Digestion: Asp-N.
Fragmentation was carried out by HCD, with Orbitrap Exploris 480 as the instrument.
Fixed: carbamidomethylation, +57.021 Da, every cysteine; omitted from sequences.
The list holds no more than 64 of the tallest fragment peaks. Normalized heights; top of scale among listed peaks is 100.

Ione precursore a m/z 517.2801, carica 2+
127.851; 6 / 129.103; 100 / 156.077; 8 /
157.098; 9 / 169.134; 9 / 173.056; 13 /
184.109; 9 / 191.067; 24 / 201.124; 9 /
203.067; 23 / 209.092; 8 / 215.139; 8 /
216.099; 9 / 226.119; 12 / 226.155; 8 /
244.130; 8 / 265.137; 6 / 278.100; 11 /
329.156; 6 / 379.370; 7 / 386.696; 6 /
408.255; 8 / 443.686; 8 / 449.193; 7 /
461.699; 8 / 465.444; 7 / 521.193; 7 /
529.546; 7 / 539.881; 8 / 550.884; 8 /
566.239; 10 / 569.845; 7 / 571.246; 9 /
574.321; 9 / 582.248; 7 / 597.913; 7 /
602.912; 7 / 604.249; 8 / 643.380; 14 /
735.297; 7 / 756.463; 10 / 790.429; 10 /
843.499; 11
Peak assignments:
191.067,y2
278.100,y3
790.429,y8
244.130,b2
643.380,b6
756.463,b7
843.499,b8
173.056,y2-18
226.119,b2-18
Candidate sequences:
  DKAKVTISDG (prob. 85%)
Chemical formula: C43H76N12O17; Precursor error: +0.5 ppm; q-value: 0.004; Termini: one end was not made by the enzyme; Order taken from the database: D1-K2, A3-T6, D9-G10